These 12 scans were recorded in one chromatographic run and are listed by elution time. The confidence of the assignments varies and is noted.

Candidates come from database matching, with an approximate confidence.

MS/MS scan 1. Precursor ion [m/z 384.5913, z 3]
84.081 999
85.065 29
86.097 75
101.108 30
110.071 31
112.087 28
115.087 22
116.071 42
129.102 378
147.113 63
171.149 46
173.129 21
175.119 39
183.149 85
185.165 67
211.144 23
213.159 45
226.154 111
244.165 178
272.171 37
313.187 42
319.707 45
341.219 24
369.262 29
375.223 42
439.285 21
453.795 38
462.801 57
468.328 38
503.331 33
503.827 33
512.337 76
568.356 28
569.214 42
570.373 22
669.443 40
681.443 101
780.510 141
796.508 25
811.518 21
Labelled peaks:
147.113: y1
244.165: y2
811.518: y7
462.801: y8^2+
512.337: y9^2+
780.510: b7
503.331: b9^2+
129.102: y1-H2O
226.154: y2-H2O
453.795: y8-H2O^2+
503.827: y9-NH3^2+
211.144: b2-NH3
101.108: a1
313.187: int(PSK)
369.262: int(LVR)
468.328: int(VLVR)
84.081: imm(K-NH3)
86.097: imm(L/I)
112.087: imm(R-NH3)
Likeliest peptide: KVLVRPSKPK (confident, 99%)
PTMs: none
Explained intensity: 74%

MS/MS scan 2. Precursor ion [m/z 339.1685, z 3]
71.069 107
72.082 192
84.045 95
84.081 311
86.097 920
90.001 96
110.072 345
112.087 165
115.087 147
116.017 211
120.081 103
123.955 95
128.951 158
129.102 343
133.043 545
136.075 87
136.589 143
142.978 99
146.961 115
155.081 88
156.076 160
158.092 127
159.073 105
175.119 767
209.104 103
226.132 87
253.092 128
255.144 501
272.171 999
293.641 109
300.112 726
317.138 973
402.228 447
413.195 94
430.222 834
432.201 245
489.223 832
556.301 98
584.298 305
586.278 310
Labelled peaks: no assignments
Likeliest peptide: unidentified

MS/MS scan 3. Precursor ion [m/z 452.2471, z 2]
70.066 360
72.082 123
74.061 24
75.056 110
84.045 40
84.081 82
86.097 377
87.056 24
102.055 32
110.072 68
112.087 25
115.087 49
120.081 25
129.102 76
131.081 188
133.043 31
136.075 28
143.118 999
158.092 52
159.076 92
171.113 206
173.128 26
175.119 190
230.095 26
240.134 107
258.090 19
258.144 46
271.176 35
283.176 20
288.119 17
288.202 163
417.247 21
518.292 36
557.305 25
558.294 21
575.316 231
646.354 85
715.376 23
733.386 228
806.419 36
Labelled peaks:
175.119: y1
288.202: y2
417.247: y3
518.292: y4
575.316: y5
646.354: y6
733.386: y7
171.113: b2
258.144: b3
158.092: y1-NH3
271.176: y2-NH3
557.305: y5-H2O
558.294: y5-NH3
715.376: y7-H2O
240.134: b3-H2O
143.118: a2
131.081: int(SA-CO)
159.076: int(SA)
288.119: int(GTE)
74.061: imm(T)
84.045: imm(E-H2O)
86.097: imm(L/I)
102.055: imm(E)
112.087: imm(R-NH3)
Likeliest peptide: GISAGTELR (confident, 99%)
PTMs: none
Explained intensity: 75%

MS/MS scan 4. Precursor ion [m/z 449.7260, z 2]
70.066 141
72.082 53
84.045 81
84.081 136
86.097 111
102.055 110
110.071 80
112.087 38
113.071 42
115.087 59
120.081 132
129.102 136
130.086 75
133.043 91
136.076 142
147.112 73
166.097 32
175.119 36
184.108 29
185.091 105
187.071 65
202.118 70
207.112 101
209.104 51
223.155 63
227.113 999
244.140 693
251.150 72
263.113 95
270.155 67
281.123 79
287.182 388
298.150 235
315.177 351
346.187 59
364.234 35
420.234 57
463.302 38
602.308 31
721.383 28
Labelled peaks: no assignments
Likeliest peptide: no peptide assigned

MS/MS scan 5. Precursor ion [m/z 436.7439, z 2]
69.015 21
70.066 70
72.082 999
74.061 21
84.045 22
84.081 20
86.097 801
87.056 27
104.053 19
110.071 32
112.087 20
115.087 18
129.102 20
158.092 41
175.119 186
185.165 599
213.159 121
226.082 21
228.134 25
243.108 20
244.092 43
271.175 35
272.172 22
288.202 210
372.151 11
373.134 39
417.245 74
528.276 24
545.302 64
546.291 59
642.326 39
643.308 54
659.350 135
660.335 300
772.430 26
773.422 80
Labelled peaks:
175.119: y1
288.202: y2
545.302: y4
660.335: y5
773.422: y6
213.159: b2
158.092: y1-NH3
271.175: y2-NH3
528.276: y4-NH3
642.326: y5-H2O
643.308: y5-NH3
185.165: a2
373.134: int(DEQ)
72.082: imm(V)
84.045: imm(E-H2O)
86.097: imm(L/I)
112.087: imm(R-NH3)
Likeliest peptide: VLDEQIR (fairly confident, 95%) or VLDQEIR (doubtful, 5%)
PTMs: none
Explained intensity: 84%

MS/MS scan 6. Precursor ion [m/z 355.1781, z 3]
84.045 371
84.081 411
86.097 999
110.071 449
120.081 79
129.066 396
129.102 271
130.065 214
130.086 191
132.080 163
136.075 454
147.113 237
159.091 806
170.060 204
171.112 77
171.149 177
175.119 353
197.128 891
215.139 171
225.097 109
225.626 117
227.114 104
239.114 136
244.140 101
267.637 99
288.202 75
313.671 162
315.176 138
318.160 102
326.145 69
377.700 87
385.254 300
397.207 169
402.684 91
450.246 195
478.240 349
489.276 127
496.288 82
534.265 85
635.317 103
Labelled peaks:
147.113: y1
397.207: y3
534.265: y4
267.637: y4^2+
635.317: y5
318.160: y5^2+
129.102: y1-H2O
130.086: y1-NH3
402.684: y6-NH3^2+
215.139: a2
225.097: int(HS)
239.114: int(TH)
326.145: int(THS)
84.045: imm(E-H2O)
84.081: imm(K-NH3)
86.097: imm(L/I)
110.071: imm(H)
136.075: imm(Y)
159.091: imm(W)
Likeliest peptide: EIWTHSYK (leaning, 70%) or something else (doubtful, 30%)

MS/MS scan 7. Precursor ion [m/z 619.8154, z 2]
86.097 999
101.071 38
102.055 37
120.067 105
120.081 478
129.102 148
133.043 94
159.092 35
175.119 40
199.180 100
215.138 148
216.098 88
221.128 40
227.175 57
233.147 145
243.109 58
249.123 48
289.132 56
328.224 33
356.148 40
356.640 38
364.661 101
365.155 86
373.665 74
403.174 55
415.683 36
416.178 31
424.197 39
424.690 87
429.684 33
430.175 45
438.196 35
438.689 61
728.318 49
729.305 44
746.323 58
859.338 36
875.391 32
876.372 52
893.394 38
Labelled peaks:
120.067: y1
233.147: y2
289.132: b2
403.174: b3
746.323: b6
373.665: b6^2+
893.394: b7
102.055: y1-H2O
215.138: y2-H2O
328.224: y3-H2O
728.318: b6-H2O
364.661: b6-H2O^2+
365.155: b6-NH3^2+
876.372: b7-NH3
438.196: b7-H2O^2+
438.689: b7-NH3^2+
133.043: a1
199.180: int(LL-CO)
216.098: int(NT)
221.128: int(TF-CO)
227.175: int(LL)
243.109: int(NQ)
249.123: int(TF)
86.097: imm(L/I)
101.071: imm(Q)
120.081: imm(F)
Likeliest peptide: C[Carbamidomethyl]KNQNTFLLT (confident, 99%)
PTMs: carbamidomethylation on C1
Explained intensity: 82%

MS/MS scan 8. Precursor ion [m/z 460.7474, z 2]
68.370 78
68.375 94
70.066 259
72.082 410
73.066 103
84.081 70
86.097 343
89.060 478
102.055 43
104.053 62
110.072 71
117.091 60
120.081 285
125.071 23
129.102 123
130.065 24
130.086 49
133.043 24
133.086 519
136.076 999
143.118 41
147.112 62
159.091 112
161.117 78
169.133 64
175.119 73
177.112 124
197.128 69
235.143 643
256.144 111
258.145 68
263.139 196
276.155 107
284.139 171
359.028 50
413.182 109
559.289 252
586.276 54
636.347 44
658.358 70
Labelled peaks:
147.112: y1
276.155: y2
559.289: y4
658.358: y5
263.139: b2
129.102: y1-H2O
130.086: y1-NH3
258.145: y2-H2O
235.143: a2
169.133: int(VP-CO)
197.128: int(VP)
256.144: int(PW-CO)
284.139: int(PW)
413.182: int(PWE)
70.066: imm(P)
72.082: imm(V)
84.081: imm(K-NH3)
102.055: imm(E)
136.076: imm(Y)
159.091: imm(W)
Likeliest peptide: YVVPWEK (fairly confident, 95%)
PTMs: none
Explained intensity: 60%

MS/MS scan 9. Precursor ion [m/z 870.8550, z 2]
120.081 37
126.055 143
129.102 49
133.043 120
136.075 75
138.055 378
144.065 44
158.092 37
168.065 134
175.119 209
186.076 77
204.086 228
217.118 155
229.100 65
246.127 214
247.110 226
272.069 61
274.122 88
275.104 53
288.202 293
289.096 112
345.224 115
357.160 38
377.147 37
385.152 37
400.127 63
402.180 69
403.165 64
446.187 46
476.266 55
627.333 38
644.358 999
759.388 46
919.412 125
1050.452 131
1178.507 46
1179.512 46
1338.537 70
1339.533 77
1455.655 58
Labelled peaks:
175.119: y1
288.202: y2
345.224: y3
476.266: y4
644.358: y6
759.388: y7
919.412: y8
1050.452: y9
1178.507: y10
1338.537: y11
274.122: b2
403.165: b3
158.092: y1-NH3
627.333: y6-NH3
385.152: b3-H2O
133.043: a1
246.127: a2
289.096: int(C[Carbamidomethyl]Q)
357.160: int(PAMG)
1179.512: y10 13C
1339.533: y11 13C
Likeliest peptide: C[Carbamidomethyl]LQ[Deamidated]C[Carbamidomethyl]QMC[Carbamidomethyl]DPAMGLR (tentative, 55%) or C[Carbamidomethyl]LQC[Carbamidomethyl]QMC[Carbamidomethyl]DPAMGLR selected as M+1 (doubtful, 30%) or C[Carbamidomethyl]LQC[Carbamidomethyl]Q[Deamidated]MC[Carbamidomethyl]DPAMGLR (doubtful, 10%)

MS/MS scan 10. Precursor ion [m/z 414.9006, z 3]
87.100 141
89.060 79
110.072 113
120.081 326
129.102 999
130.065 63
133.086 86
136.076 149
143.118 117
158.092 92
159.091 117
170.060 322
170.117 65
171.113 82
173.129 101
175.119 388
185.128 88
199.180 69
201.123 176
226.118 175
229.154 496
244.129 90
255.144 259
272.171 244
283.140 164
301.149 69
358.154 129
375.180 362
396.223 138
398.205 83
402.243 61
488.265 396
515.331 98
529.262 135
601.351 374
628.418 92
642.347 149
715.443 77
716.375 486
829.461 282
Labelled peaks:
175.119: y1
272.171: y2
375.180: y3
488.265: y4
601.351: y5
716.375: y6
829.461: y7
171.113: b2
642.347: b6
158.092: y1-NH3
255.144: y2-NH3
358.154: y3-NH3
396.223: b4-H2O
143.118: a2
244.129: int(DK)
301.149: int(GDK)
Likeliest peptide: IGDKLDIICPR (confident, 99%)
PTMs: none
Explained intensity: 46%

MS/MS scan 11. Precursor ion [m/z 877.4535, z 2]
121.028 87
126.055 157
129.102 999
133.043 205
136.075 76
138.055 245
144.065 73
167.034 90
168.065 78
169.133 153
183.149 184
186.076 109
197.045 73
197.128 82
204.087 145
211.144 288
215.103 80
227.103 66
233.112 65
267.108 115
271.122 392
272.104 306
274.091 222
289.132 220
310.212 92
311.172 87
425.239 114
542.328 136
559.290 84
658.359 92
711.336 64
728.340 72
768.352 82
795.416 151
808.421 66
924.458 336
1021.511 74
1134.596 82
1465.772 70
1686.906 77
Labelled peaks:
233.112: y2
542.328: y5
808.421: y7
1465.772: y13
289.132: b2
215.103: y2-H2O
271.122: b2-H2O
272.104: b2-NH3
133.043: a1
310.212: int(PLV)
311.172: int(PVN)
425.239: int(PLVD)
559.290: int(PVNTF)
658.359: int(PVNTFV)
Likeliest peptide: C[Carbamidomethyl]KPVNTFVHEPLVDV (leaning, 80%) or something else (doubtful, 20%)

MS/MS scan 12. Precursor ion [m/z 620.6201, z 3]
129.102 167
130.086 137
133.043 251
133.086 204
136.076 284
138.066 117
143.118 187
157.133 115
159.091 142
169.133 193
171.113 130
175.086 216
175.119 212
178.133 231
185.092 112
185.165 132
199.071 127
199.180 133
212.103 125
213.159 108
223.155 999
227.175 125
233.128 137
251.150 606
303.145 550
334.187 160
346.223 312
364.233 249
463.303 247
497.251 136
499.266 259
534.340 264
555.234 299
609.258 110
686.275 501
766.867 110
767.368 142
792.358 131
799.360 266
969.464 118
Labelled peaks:
175.119: y1
555.234: y4
686.275: y5
799.360: y6
969.464: y8
609.258: b5
185.092: b2-H2O
136.076: imm(Y)
Likeliest peptide: TTENYPNAGLIMNYCR (fairly confident, 90%)
PTMs: none
Explained intensity: 21%

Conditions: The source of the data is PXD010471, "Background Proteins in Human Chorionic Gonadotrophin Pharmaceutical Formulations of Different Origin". The sample was prepared from Homo sapiens. Protease: trypsin. Spectra from Q Exactive, fragmentation method HCD.